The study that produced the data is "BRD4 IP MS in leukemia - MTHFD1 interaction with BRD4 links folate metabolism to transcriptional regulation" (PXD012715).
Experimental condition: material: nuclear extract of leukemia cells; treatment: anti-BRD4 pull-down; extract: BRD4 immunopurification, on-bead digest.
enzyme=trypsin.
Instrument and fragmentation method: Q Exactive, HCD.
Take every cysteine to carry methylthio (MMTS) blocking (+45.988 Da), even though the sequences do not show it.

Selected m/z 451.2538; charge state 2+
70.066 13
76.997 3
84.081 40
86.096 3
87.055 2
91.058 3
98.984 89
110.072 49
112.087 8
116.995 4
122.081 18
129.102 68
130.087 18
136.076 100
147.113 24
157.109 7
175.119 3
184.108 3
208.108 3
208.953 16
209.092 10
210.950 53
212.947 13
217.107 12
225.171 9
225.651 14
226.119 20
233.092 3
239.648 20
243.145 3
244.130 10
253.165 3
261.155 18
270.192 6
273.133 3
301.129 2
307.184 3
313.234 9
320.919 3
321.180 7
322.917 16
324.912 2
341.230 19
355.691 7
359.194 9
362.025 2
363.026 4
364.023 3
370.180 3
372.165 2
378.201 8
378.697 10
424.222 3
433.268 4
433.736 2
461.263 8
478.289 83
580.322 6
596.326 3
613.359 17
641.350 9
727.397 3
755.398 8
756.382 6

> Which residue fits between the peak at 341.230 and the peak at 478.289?
Gap of 137.059 observed, consistent with residue mass 137.059 for histidine (H).

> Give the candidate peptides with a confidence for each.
{"RLAHYNK": "95%"}

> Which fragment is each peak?
84.081 immonium K-NH3, 86.096 immonium L/I, 87.055 immonium N, 110.072 immonium H, 112.087 immonium R-NH3, 129.102 y1-H2O, 130.087 y1-NH3, 136.076 immonium Y, 147.113 y1, 239.648 b4++, 243.145 y2-H2O, 244.130 y2-NH3, 253.165 b2-NH3, 261.155 y2, 270.192 b2, 273.133 int(HY-CO), 301.129 int(HY), 313.234 a3, 321.180 b5++, 341.230 b3, 372.165 int(AHY), 378.201 b6++, 424.222 y3, 461.263 b4-NH3, 478.289 b4, 613.359 a5, 641.350 b5, 727.397 a6, 755.398 b6